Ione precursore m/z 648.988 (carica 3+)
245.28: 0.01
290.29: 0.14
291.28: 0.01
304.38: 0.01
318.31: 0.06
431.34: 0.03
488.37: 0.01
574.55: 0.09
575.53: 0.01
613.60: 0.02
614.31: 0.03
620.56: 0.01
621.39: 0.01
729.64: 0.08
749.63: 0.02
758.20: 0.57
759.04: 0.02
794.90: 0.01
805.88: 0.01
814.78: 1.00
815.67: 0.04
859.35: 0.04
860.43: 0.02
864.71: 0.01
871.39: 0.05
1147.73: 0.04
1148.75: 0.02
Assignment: [Carbamidomethyl]-FLLGYFPWDSTKEER [0.85]
PTMs: carbamidomethylation on the N-terminus
Explained intensity: 87%
Source protein: TBC1 domain family member 15 (TBC1D15, Q8TC07)
Organism: Homo sapiens
Observed mass: 1943.942 Da
Residues whose order the peaks leave open: Y5-F6, P7-R15
Peaks accounted for: y9 1147.73 | y9^2 574.55 | y11^2 729.64 | y12^2 758.20 | y13^2 814.78 | y14^2 871.39 | b2 318.31 | b3 431.34 | a2 290.29 | y9 iso1 1148.75

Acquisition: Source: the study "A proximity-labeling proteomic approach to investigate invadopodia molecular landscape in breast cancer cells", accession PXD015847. This one is from Homo sapiens. Recorded for this sample: strain: MDA-MB-231; material: cells; extract: avidin pulldown of biotinylated proteins. Cleaved with trypsin. The measurements were made on LTQ Orbitrap Velos. Low-resolution MS/MS; allow 0.5 m/z on fragment masses.